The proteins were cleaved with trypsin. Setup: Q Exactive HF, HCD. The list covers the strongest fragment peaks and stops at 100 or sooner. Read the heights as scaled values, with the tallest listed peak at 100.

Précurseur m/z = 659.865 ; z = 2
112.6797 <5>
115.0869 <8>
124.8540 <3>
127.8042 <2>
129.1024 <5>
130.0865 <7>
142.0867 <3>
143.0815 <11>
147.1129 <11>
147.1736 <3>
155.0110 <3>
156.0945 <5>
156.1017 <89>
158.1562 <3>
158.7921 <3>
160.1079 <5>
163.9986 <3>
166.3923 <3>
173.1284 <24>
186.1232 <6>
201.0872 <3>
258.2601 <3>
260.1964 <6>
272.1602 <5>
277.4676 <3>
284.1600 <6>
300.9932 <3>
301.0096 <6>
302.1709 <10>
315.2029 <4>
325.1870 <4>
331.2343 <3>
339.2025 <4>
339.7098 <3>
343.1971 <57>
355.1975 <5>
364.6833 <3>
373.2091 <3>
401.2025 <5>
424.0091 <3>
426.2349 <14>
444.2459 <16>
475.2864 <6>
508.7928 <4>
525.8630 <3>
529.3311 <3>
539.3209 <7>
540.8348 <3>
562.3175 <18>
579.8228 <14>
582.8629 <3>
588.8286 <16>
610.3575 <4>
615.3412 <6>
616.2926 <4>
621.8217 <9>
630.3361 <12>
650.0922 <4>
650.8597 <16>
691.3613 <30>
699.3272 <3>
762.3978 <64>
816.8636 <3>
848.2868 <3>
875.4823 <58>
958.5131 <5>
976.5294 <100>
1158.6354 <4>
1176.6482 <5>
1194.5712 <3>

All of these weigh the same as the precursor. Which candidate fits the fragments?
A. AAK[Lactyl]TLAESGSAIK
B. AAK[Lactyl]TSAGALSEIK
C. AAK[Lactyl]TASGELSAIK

A, sequence AAK[Lactyl]TLAESGSAIK. For the b and y ions, the match counts are 14 for A, 9 for B and 10 for C.

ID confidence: very likely
Interpreted peaks: a2 115.0869; y1-H2O 129.1024; y1-NH3 130.0865; b2 143.0815; y1 147.1129; AE internal 201.0872; y2 260.1964; AK[Lactyl] internal 272.1602; K[Lactyl]T-H2O internal 284.1600; K[Lactyl]T internal 302.1709; a3 315.2029; b3-H2O 325.1870; y3 331.2343; b3 343.1971; AK[Lactyl]T-H2O internal 355.1975; AK[Lactyl]T internal 373.2091; LAES internal 401.2025; b4-H2O 426.2349; b4 444.2459; y5 475.2864; b5-H2O 539.3209; y6 562.3175; y11-H2O^2+ 579.8228; y11^2+ 588.8286; b6-H2O 610.3575; y12-H2O^2+ 615.3412; prec-H2O^2+ 650.8597; y7 691.3613; y8 762.3978; y9 875.4823; y10-H2O 958.5131; y10 976.5294; y11-H2O 1158.6354; y11 1176.6482